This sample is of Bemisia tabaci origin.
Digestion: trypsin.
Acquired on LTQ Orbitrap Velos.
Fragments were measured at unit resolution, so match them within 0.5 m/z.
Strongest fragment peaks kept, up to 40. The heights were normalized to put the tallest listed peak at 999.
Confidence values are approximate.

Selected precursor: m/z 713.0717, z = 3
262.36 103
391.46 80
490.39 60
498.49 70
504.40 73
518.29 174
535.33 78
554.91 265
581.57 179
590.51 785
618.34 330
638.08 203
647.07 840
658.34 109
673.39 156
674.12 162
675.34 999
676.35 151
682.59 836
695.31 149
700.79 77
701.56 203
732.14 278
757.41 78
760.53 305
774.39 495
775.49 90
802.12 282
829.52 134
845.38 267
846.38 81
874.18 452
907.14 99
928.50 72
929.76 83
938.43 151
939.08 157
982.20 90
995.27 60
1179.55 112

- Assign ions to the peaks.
  * 504.40 = y4
* 618.34 = y5
* 675.34 = y6
* 774.39 = y7
* 845.38 = y8
* 802.12 = y15++
* 907.14 = y17++
* 535.33 = b5
* 498.49 = b9++
* 554.91 = b10++
* 1179.55 = b11
* 590.51 = b11++
* 647.07 = b12++
* 682.59 = b13++
* 732.14 = b14++
* 760.53 = b15++
* 874.18 = b17++
* 938.43 = b18++
* 982.20 = b19++
* 658.34 = y6-NH3
* 757.41 = y7-NH3
* 700.79 = y13-H2O++
* 518.29 = b5-NH3
* 581.57 = b11-H2O++
* 638.08 = b12-H2O++
* 673.39 = b13-H2O++
* 929.76 = b18-H2O++
* 676.35 = y6 iso1
* 775.49 = y7 iso1
* 846.38 = y8 iso1

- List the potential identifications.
  QPVPIPSYLIAIAVGNLESR [99%]

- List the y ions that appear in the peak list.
  y4, y5, y6, y7, y8, y15 and y17.

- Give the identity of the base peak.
  Ion y6 is the peak at m/z 675.34: the last 6 residues (GNLESR), charge 1+.

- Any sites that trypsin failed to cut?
  Missed sites: 0.

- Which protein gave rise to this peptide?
  Peptidase M1 leukotriene A4 hydrolase/aminopeptidase C-terminal domain-containing protein (BEMITA_LOCUS12838, A0A9P0F6X2), residues 198 to 217.